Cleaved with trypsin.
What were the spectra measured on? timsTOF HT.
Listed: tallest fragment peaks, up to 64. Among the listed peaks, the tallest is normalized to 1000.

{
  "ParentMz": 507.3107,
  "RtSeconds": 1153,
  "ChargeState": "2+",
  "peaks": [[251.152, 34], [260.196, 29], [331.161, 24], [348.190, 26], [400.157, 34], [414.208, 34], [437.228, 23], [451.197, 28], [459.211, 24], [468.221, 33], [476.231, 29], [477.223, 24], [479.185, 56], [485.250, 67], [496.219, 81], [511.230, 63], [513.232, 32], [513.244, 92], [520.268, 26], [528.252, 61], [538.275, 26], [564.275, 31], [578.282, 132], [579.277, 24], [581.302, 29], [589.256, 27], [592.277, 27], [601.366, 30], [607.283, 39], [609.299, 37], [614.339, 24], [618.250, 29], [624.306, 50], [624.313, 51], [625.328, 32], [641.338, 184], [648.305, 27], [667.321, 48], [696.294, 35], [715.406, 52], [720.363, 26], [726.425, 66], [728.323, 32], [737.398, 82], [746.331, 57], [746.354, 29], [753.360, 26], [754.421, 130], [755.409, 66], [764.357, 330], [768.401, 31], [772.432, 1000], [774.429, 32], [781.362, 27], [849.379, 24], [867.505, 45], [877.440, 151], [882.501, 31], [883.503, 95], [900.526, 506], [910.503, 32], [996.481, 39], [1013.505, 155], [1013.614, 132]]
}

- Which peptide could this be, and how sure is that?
  IKGNNNLIK
Match confidence: high

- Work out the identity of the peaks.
  - 260.20: y(2)
- 601.37: y(5)
- 715.41: y(6)
- 772.43: y(7)
- 900.53: y(8)
- 641.34: b(6)
- 754.42: b(7)
- 867.51: b(8)
- 755.41: y(7)-NH3
- 883.50: y(8)-NH3
- 624.31: b(6)-NH3
- 737.40: b(7)-NH3
- 726.43: a(7)
- 1013.61: parent
- 400.16: int(GNNN)
- 414.21: int(KGNN)